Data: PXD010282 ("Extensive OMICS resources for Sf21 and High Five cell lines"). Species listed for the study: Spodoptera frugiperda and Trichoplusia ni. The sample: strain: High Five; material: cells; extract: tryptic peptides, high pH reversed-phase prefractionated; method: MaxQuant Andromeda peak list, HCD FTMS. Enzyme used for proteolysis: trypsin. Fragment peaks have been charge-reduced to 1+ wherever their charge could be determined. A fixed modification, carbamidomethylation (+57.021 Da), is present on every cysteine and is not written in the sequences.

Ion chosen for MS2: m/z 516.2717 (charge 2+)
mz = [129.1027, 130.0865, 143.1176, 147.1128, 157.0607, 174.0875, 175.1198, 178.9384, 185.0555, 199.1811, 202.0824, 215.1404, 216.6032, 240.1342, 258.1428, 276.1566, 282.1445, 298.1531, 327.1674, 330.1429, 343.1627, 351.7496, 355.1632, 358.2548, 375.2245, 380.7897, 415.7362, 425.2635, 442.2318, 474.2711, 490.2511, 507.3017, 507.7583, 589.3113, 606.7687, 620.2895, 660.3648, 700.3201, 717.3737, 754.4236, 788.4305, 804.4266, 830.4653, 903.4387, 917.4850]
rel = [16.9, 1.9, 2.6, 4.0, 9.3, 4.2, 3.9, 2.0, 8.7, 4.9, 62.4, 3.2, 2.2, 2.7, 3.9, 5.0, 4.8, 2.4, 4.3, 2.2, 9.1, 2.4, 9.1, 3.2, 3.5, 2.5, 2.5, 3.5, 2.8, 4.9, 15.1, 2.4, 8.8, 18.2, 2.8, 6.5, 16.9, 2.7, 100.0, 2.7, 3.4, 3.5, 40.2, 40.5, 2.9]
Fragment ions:
717.3737	y7
202.0824	b2
830.4653	y8
589.3113	y5
660.3648	y6
129.1027	y1-H2O
490.2511	y4
343.1627	internal-GAVD
355.1632	b4-NH3
507.7583	prec-NH3^2
185.0555	b2-NH3
276.1566	y2
174.0875	a2
147.1128	y1
258.1428	y2-H2O
375.2245	y3
415.7362	y8^2
130.0865	y1-NH3
Top candidate: SNLGAVDVEK
Conf.: 99%
PTMs: none; Theoretical neutral mass: 1030.5295 Da; Error: -0.6 ppm; Matched intensity: 72%; Cleavages seen: 8 of 9; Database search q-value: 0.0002; Neutral mass: 1030.529 Da; Order taken from the database: S1-N2